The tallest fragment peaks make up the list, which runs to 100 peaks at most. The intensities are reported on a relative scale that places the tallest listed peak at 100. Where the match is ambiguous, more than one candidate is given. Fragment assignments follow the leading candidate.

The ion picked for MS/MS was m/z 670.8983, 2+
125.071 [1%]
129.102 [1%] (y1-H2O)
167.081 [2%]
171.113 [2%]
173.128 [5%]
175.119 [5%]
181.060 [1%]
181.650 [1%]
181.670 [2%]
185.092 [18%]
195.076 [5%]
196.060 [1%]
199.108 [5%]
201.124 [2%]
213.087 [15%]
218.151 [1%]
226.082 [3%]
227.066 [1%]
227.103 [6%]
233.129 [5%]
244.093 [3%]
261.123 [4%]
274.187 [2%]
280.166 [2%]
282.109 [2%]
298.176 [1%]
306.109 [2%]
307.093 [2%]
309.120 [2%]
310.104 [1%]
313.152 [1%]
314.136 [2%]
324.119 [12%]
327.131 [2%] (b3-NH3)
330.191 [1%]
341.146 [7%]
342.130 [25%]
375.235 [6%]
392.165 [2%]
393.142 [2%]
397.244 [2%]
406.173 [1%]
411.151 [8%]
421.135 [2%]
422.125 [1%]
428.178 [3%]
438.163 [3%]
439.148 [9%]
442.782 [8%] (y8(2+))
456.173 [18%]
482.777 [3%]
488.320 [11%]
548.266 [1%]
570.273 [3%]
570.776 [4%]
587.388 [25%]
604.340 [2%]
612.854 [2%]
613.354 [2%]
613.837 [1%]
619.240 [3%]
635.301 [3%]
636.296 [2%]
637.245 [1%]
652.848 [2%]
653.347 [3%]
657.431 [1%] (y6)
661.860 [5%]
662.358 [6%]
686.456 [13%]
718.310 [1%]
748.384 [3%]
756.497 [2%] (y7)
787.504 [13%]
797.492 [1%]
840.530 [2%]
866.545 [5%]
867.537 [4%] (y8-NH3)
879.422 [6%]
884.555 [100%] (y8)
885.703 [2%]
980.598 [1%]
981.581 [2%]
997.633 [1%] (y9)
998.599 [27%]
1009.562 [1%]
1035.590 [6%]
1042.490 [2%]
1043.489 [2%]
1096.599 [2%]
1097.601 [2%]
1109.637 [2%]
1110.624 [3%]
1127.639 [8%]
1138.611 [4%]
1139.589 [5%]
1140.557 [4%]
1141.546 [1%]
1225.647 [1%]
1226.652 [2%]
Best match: QSQLQVQIAVVK
ID confidence: 0.90
Other contenders: none
Modified residues: none
Molecular formula: C59H105N17O18
Backbone bonds with an ion: 4 of 11
Protein match: Probable endopeptidase Rv2190c (Rv2190c, P9WHU3)
Location: 191-202
Precursor neutral mass: 1339.782 Da
Residues whose order the peaks leave open: Q1-Q3, Q7-K12
Another precursor seems to contribute: DPENPTVVLTVR, 2+, precursor 670.36. Ions: 175.12 -> y1; 213.09 -> b2; 274.19 -> y2; 342.13 -> b3; 375.24 -> y3; 456.17 -> b4; 488.32 -> y4; 587.39 -> y5; 686.46 -> y6; 787.50 -> y7; 998.60 -> y9; 1127.64 -> y10

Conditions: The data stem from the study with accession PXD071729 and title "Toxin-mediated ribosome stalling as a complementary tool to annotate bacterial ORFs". Source species: Mycobacterium tuberculosis H37Rv. The protease here was trypsin. Instrument: Orbitrap Eclipse.